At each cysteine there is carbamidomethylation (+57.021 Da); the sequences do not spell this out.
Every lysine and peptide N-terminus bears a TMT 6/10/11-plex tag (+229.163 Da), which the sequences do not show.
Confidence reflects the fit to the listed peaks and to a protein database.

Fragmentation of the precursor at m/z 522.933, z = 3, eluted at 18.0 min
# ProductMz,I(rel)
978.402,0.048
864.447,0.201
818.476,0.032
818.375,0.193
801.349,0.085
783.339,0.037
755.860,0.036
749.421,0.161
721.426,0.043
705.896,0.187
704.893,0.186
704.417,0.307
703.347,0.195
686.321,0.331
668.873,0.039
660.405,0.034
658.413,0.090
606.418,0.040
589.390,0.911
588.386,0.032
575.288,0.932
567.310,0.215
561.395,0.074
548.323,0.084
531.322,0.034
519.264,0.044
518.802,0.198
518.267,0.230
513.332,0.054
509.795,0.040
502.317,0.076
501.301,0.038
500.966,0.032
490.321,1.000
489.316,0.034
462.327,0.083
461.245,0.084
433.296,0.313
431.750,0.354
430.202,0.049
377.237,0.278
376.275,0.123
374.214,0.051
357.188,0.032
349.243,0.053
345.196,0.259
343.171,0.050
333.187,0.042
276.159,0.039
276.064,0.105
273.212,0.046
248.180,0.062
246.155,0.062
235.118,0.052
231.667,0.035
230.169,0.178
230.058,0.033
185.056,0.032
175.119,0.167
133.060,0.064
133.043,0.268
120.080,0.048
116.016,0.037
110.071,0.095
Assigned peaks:
| m/z | ion |
|---|---|
| 120.080 | immonium F |
| 133.043 | immonium C(cam) |
| 175.119 | y1+ |
| 230.169 | intact tag |
| 246.155 | y2+ |
| 276.064 | int CD |
| 343.171 | y7-H2O++ |
| 349.243 | a1+ |
| 357.188 | y3-NH3+ |
| 374.214 | y3+ |
| 377.237 | b1+ |
| 461.245 | y4+ |
| 462.327 | a2+ |
| 490.321 | b2+ |
| 518.267 | y5+ |
| 561.395 | a3+ |
| 575.288 | y6+ |
| 589.390 | b3+ |
| 686.321 | y7-NH3+ |
| 703.347 | y7+ |
| 721.426 | a4+ |
| 749.421 | b4+ |
| 801.349 | y8-NH3+ |
| 818.375 | y8+ |
| 864.447 | b5+ |
| 978.402 | y9+ |
Putative peptide: FIVCDQGGSQAR (confident, 99%)
Mods: only the fixed ones; Calculated monoisotopic mass: 1565.7823 Da; Explained intensity: 63%; Bonds covered: 11 of 11; Observed mass: 1565.777 Da; Order not fixed by the main ion series: none

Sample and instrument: The sample material stems from Thermochaetoides thermophila. Conditions of this sample: strain: CGMCC 3.17990; material: mycelium; medium: CCM medium; time: 3 days growth; temperature: 30, 50 and 55 °C mixed in one TMT set; fraction: 10. Protein digestion was performed with trypsin. Setup: Q Exactive Plus, HCD.